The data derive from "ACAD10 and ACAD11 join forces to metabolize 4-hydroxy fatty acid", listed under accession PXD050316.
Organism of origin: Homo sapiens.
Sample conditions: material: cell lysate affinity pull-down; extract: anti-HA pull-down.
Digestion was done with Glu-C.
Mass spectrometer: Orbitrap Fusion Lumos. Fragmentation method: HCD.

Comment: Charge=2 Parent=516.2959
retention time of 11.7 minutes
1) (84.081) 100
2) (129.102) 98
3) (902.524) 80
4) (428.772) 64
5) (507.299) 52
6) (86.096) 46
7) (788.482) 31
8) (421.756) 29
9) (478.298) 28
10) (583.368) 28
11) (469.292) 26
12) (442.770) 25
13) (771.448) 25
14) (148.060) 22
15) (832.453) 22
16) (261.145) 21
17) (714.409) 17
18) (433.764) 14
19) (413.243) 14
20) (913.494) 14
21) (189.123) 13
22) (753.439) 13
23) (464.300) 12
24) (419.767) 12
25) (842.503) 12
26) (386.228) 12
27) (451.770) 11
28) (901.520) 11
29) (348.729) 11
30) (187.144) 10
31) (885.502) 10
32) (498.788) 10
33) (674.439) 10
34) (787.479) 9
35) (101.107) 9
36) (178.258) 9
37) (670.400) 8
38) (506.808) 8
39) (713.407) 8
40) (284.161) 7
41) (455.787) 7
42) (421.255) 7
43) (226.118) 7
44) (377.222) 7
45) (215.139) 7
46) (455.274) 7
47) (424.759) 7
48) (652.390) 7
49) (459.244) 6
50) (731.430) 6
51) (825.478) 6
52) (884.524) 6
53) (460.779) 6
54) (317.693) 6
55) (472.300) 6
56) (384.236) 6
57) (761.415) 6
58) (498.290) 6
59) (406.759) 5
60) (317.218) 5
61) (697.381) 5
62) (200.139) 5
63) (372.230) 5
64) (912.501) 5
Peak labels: 148.060: y1+; 261.145: y2+; 384.236: b3+; 455.274: b4+; 583.368: b5+; 670.400: b6+; 771.448: b7+; 386.228: b7++; 884.524: b8+; 442.770: b8++; 652.390: b6-H2O+; 753.439: b7-H2O+; 377.222: b7-H2O++; 433.764: b8-H2O++; 200.139: a2+; 84.081: immonium K-NH3; 86.096: immonium L/I; 101.107: immonium K
Peptide call: LNRAKSTLE
Probability correct: 0.99
Elemental formula: C43H78N14O15 | Precursor error: +0.1 ppm | Explained intensity: 33% | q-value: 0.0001 | Organism: Homo sapiens | Measured neutral mass: 1030.577 Da